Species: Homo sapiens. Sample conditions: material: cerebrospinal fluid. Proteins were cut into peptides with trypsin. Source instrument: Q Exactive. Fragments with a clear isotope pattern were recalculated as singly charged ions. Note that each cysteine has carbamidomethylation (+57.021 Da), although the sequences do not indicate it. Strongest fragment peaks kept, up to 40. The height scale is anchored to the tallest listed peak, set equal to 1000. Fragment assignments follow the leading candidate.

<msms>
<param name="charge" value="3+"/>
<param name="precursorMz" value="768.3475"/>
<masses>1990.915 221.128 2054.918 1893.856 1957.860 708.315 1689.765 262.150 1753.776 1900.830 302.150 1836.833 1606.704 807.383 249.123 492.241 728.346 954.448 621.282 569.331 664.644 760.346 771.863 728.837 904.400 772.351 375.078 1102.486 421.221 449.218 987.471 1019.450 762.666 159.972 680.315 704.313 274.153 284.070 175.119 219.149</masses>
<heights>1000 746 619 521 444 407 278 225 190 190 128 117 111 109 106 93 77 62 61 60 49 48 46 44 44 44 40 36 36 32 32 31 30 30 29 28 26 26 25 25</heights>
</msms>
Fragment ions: y1 (175.119) | a2 (221.128) | b2 (249.123) | y2 (262.150) | FPG internal (302.150) | FPGF internal (449.218) | y4 (492.241) | y5 (621.282) | y6 (708.315) | y13^2+ (760.346) | parent-NH3^3+ (762.666) | y7 (807.383) | y8 (954.448) | y18-NH3^2+ (1019.450) | y14 (1606.704) | y15-CH4SO (1689.765) | y15 (1753.776) | y16-CH4SO (1836.833) | y17-CH4SO (1893.856) | y16 (1900.830) | y17 (1957.860) | y18-CH4SO (1990.915) | y18 (2054.918)
Rank 1: TFPGFFSPM[Oxidation]LGEFVSETESR plus a sodium ion in place of a proton (+21.982 Da), site not determined 75%; else TFPGFFSP[Oxidation]MLGEFVSETESR with a sodium ion in place of a proton (+21.982 Da) (unlocalised) 15%
These differ only in where the modification sits.
Protein: Fibrinogen alpha chain (FGA, P02671); Species: Homo sapiens; Neutral mass: 2302.021 Da